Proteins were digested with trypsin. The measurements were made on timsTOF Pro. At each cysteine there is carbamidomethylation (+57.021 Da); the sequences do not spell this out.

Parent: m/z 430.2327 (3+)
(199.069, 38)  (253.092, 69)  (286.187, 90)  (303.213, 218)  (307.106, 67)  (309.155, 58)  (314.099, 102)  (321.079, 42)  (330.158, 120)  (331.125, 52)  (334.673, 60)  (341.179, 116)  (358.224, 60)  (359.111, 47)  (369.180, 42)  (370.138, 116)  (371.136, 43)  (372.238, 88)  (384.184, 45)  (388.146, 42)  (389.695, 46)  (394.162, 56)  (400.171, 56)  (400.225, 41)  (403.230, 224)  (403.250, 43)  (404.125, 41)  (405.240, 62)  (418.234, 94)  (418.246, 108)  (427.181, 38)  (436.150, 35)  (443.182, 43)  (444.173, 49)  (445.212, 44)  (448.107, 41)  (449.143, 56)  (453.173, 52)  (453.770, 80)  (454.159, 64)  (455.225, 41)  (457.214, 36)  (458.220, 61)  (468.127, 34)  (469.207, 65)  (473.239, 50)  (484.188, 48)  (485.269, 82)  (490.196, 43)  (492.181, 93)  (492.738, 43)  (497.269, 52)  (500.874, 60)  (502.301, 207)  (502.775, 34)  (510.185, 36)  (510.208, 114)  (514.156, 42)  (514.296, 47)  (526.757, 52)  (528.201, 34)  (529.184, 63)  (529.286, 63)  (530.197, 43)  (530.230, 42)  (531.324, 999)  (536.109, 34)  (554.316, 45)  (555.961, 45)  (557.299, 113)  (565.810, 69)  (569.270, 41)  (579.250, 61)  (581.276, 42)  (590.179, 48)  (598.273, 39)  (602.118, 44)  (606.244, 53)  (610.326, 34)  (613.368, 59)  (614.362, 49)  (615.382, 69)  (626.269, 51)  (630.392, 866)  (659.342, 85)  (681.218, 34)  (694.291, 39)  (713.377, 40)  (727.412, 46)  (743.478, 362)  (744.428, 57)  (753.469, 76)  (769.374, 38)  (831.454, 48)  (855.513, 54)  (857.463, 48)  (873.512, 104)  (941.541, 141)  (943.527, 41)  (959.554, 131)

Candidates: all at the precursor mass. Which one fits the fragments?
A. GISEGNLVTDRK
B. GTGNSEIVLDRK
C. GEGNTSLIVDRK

B
Matched b and y ions: 2 for A, 7 for B and 5 for C.

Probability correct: 99%
What each peak is:
286.187  y2-NH3+
303.213  y2+
331.125  int. NSE
372.238  y6++
388.146  int. GNSE
400.225  y3-H2O+
514.296  y4-NH3+
528.201  b6-H2O+
529.184  b6-NH3+
531.324  y4+
557.299  y10-NH3++
565.810  y10++
613.368  y5-NH3+
630.392  y5+
743.478  y6+
941.541  y8-H2O+
959.554  y8+